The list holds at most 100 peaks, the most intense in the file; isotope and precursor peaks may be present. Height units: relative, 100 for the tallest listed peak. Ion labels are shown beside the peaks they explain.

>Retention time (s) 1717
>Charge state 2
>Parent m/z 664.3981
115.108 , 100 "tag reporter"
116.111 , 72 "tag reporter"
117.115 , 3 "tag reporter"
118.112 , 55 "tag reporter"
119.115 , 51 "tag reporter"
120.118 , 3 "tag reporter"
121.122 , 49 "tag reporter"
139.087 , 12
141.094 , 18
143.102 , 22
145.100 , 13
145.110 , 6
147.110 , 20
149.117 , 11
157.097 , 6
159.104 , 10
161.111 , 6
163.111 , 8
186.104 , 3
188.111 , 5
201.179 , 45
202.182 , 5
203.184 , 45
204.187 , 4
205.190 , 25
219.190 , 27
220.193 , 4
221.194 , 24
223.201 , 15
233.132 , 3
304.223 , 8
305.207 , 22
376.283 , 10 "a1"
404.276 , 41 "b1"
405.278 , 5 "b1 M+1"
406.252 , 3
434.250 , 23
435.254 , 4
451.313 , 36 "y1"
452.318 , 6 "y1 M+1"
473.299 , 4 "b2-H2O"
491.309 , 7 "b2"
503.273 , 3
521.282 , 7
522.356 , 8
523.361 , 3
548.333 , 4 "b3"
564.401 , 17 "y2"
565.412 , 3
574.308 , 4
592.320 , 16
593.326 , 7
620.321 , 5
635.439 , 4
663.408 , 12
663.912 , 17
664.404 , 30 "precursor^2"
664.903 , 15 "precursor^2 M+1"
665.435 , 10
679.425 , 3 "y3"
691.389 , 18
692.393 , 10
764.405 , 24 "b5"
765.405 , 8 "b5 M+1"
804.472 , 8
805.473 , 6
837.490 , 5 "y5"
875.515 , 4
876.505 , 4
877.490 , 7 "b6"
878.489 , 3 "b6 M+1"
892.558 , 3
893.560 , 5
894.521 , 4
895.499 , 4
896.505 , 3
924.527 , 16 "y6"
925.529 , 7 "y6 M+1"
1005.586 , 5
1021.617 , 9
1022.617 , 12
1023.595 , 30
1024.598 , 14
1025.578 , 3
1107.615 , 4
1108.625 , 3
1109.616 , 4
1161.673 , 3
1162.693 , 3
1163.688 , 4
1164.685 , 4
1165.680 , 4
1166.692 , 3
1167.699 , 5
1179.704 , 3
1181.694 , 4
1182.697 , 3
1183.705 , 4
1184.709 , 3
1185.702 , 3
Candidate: (+304.21)-VSGTDLK(+304.21)
Reliability: firm
PTMs: an iTRAQ 8-plex tag on the N-terminus and an iTRAQ 8-plex tag on K7 | Calculated mass: 1326.7968 Da | Mass error: -11.4 ppm | Bond coverage: 6 of 6 | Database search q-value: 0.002 | Measured neutral mass: 1326.782 Da

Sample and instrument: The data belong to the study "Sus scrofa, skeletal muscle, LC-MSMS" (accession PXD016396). Organism of origin: Sus scrofa domesticus. The sample: run type: fraction series; strain: Duroc x Landrace x Large White crossbred; material: longissimus dorsi skeletal muscle; multiplexed diets: control (1.31% lysine), lysine deficiency (0.83% lysine), lysine rescue, pooled reference; fraction: 10. The peptides come from proteins digested with trypsin. How were the spectra acquired? On Orbitrap Fusion, using HCD.